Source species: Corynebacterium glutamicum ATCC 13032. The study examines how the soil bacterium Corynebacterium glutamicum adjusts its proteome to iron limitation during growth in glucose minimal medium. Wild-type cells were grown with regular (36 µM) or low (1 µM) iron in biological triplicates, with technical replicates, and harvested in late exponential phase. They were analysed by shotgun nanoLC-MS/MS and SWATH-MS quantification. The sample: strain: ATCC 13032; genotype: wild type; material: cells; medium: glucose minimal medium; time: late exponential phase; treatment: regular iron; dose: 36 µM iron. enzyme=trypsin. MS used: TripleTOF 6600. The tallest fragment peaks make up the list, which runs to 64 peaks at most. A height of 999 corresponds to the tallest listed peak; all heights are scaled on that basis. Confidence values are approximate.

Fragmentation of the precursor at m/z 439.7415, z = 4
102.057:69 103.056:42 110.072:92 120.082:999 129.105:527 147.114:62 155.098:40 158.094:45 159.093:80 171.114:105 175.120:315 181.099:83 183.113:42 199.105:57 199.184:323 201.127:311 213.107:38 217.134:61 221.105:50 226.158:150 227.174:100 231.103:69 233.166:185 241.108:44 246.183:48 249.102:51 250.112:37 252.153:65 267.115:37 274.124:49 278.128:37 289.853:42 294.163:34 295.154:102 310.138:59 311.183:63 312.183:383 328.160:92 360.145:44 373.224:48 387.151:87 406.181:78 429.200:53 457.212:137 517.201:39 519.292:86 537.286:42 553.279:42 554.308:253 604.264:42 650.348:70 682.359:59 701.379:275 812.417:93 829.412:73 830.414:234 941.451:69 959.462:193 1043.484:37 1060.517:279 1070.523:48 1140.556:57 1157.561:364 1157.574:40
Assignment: LLFPKPTEEFLEHR, 99%
Modifications: none
Elemental formula: C83H126N20O22
Precursor error: +0.8 ppm
Matched intensity: 60%
Bond coverage: 9 of 13
Protein's organism: Corynebacterium glutamicum
Fragment assignments: 175.120 y1; 312.183 y2; 554.308 y4; 701.379 y5; 830.414 y6; 959.462 y7; 1060.517 y8; 1157.561 y9; 227.174 b2; 158.094 y1-NH3; 295.154 y2-NH3; 537.286 y4-NH3; 812.417 y6-H2O; 941.451 y7-H2O; 1043.484 y8-NH3; 1140.556 y9-NH3; 519.292 b9-H2O^2; 199.184 a2; 226.158 internal PK; 360.145 internal TEE; 373.224 internal FPK; 604.264 internal PTEEF; 102.057 imm E; 110.072 imm H; 120.082 imm F